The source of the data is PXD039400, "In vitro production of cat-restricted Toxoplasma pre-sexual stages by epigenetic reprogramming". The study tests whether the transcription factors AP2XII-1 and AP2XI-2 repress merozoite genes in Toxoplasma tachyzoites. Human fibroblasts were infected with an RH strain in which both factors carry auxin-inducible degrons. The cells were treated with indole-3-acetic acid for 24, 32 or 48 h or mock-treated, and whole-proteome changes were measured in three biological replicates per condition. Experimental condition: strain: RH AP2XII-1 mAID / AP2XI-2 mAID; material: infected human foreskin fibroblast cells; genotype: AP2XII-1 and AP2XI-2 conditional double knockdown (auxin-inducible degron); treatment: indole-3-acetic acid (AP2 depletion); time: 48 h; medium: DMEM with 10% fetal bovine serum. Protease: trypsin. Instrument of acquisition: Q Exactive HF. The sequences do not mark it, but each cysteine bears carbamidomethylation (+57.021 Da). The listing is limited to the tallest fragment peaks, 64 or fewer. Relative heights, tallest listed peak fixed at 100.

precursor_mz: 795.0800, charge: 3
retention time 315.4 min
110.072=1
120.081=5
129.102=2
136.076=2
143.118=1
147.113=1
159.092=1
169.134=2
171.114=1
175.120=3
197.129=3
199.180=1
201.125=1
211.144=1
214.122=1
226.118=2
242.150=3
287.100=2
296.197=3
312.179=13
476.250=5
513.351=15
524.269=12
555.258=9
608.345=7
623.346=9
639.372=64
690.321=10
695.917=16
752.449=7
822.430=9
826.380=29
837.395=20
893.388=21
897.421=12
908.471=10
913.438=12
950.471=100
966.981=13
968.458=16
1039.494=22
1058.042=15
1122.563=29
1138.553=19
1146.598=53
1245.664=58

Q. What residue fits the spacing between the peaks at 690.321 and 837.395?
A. The interval measures 147.074 and matches phenylalanine (F), residue mass 147.068.

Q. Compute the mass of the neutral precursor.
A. First m/z − 1.00728, then × 3: 2382.218 Da.

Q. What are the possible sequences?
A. RGDVFDFLPVVVAAAGVDAGDHR
Confidence: 99%
Competing matches: n/a

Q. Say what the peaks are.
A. 110.072: Imm-H, 120.081: Imm-F, 143.118: int VA-CO, 169.134: int PV-CO, 171.114: int VA, 175.120: y1, 197.129: int PV, 211.144: int LP, 242.150: int VAA, 296.197: int PVV, 312.179: y2, 524.269: b9²⁺, 555.258: y5, 690.321: b6, 826.380: y8, 837.395: b7, 897.421: y9, 950.471: b8, 968.458: y10, 1039.494: y11, 1138.553: y12, 1146.598: b10, 1245.664: b11